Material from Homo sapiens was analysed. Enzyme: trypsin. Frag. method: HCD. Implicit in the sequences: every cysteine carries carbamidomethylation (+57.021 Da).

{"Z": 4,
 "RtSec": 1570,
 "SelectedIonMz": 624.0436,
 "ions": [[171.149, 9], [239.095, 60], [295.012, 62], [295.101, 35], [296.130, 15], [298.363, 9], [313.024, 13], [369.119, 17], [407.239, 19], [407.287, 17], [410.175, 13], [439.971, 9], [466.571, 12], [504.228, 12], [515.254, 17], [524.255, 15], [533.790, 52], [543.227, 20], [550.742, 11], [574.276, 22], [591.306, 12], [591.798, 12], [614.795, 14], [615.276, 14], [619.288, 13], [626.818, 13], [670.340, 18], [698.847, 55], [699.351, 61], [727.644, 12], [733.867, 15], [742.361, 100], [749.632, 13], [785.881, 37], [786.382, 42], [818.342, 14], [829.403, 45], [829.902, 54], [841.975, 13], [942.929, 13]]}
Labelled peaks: 533.79 y9^2, 591.31 y10^2, 626.82 y11^2, 670.34 y12^2, 698.85 y13^2, 742.36 y14^2, 785.88 y15^2, 524.26 y15^3, 829.40 y16^2, 504.23 b4-H2O, 296.13 b5-H2O^2, 818.34 b7-NH3, 619.29 parent-H2O^4, 699.35 y13^2 13C, 786.38 y15^2 13C, 829.90 y16^2 13C
Best candidate: QQQHSPESSSGSADVHSVSERPR as its M+1 isotope (very likely, 90%)
Chemical formula: C99H158N36O40; Theoretical neutral mass: 2491.1436 Da; Matched intensity: 55%; Bonds covered: 8 of 22; Protein match: Probable E3 ubiquitin-protein ligase HERC1 (HERC1, Q15751); Location: 129-151